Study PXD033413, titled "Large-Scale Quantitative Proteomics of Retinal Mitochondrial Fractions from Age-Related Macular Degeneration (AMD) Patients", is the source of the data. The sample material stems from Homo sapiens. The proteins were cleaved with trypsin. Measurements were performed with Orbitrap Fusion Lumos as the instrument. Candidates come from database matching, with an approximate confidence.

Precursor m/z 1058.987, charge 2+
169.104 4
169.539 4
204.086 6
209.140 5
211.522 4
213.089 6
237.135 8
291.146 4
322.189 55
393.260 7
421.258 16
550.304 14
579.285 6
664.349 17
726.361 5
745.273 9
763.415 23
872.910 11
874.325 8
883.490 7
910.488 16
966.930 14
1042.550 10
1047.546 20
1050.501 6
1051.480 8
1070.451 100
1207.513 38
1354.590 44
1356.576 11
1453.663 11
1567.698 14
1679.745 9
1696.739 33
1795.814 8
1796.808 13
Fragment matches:
209.140,HV-CO internal
237.135,HV internal
322.189,b_3
421.258,b_4
550.304,b_5
664.349,b_6
745.273,y_5
763.415,b_7
874.325,y_6
910.488,b_8
966.930,y_15++
1047.546,b_9
1050.501,precursor-NH3++
1070.451,y_8
1207.513,y_9
1354.590,y_10
1453.663,y_11
1567.698,y_12
1696.739,y_13
1795.814,y_14
1796.808,y_14 isotope
Leading candidate: LAHVENVFHPVEC(+57.02)SYC(+57.02)R (0.99)
Share of listed intensity explained: 82%; Bonds covered: 10 of 16; Source protein: Dystrobrevin beta (DTNB, O60941); Observed mass: 2115.959 Da; Order not fixed by the main ion series: L1-A2, P10-V11, C13-R17